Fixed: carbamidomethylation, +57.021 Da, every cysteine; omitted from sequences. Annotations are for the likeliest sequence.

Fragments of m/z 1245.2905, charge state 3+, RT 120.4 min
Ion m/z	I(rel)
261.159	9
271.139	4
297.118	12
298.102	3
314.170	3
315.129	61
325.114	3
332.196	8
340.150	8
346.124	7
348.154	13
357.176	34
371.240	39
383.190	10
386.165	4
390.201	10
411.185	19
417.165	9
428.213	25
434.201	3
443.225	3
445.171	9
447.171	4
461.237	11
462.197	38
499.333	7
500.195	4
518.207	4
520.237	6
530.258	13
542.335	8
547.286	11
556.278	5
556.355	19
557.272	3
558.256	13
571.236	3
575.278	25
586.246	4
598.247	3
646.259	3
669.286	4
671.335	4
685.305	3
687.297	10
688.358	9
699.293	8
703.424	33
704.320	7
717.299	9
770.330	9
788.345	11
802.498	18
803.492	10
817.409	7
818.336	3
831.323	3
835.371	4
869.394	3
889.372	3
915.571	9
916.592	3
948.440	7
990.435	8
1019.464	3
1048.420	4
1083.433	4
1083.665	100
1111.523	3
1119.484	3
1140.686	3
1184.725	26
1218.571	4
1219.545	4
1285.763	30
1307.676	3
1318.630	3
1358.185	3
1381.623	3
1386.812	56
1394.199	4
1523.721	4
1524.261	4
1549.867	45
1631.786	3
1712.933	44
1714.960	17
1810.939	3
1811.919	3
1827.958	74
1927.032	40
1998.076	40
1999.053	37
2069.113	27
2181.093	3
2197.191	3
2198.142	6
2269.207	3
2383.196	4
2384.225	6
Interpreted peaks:
371.240 y3 +PVR
499.333 y4 +K
556.355 y5 +G
703.424 y6 +F
802.498 y7 +V
915.571 y8 +L
1083.665 y10 +PA
542.335 y10++
1184.725 y11 +T
1285.763 y12 +T
1386.812 y13 +T
1549.867 y14 +Y
1712.933 y15 +Y
1827.958 y16 +D
1927.032 y17 +V
1998.076 y18 +A
2069.113 y19 +A
2197.191 y20 +Q
2383.196 y22 +DA
357.176 b3 +INE
428.213 b4 +A
575.278 b5 +F
688.358 b6 +I
817.409 b7 +E
948.440 b8 +M
1810.939 y16-NH3
340.150 b3-NH3
411.185 b4-NH3
557.272 b5-H2O
558.256 b5-NH3
671.335 b6-NH3
547.286 a5
261.159 internal FI
271.139 internal AQA
297.118 internal NEA-H2O
315.129 internal NEA
332.196 internal AFI
346.124 internal TED
348.154 internal EAF
386.165 internal DAQA
390.201 internal FIE
447.171 internal TTED
461.237 internal EAFI
462.197 internal NEAF
Call: INEAFIEMATTEDAQAAVDYYTTTPALVFGKPVR selected as M+1
Certainty: low, 50%
Alternative assignments: INEAFIEMATTEDAQ(deam)AAVDYYTTTPALVFGKPVR - very low, 35%
Deamidation and a 13C precursor both add about 1 Da.
Organism: Homo sapiens
Neutral mass: 3732.850 Da (M+1 peak)

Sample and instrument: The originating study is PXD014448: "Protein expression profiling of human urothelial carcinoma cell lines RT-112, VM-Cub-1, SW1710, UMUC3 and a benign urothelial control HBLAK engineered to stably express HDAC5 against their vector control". This sample is of Homo sapiens origin. The study examines how stable lentiviral overexpression of HDAC5 changes the proteome of four urothelial carcinoma cell lines (RT112, VM-Cub-1, SW1710, UM-UC-3), each compared with its vector-only control. A benign immortalized urothelial cell line (HBLAK) with vector only was included as a non-cancerous reference. Conditions of this sample: strain: UM-UC-3; material: cultured cells; genotype: HDAC5 overexpression (lentiviral); health: urothelial carcinoma; medium: DMEM GlutaMAX with 10% fetal calf serum. The protease used was trypsin. MS2 spectra: HCD, acquired on Q Exactive.